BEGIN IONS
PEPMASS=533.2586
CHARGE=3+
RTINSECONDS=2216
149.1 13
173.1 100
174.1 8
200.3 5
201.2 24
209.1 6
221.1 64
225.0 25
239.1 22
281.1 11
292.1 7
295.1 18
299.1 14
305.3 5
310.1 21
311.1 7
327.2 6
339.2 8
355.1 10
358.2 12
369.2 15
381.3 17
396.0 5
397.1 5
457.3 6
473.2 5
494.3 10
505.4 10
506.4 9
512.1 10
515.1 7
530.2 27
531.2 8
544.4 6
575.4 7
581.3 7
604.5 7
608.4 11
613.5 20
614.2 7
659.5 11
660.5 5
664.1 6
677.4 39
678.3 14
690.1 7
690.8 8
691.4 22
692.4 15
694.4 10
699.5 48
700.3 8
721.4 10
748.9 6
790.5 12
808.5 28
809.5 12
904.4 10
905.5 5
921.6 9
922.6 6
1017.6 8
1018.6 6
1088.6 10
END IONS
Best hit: TVATHALNIFGDHSD, 99%
Matched intensity: 57% | Backbone bonds with an ion: 13 of 14 | Protein match: Pyruvate:ferredoxin oxidoreductase (Ccel_0016, B8I3S7) | Precursor neutral mass: 1596.754 Da | Residues the ladder does not order: S14-D15
Peak assignments:
a2 173.1
y2 221.1
y13^2 699.5
y6 677.4
b8 808.5
y5 530.2
b2 201.2
y11^2 613.5
y6 isotope 678.3
y7 or b8-18 790.5
b8 isotope 809.5
y3 358.2
y10 1088.6
b4-18 355.1
b7 694.4
y8 904.4
b9 921.6
y5 isotope 531.2
y9 1017.6
y11-18^2 604.5
b6 581.3
b9 isotope 922.6
y14^2 748.9
y12^2 664.1
y9 isotope 1018.6
y8 isotope 905.5
y4 473.2

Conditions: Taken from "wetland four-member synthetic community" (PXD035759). For digestion, trypsin was used. Instrument: LTQ Orbitrap Elite (fragmentation by HCD). Low-resolution MS/MS; allow 0.5 m/z on fragment masses.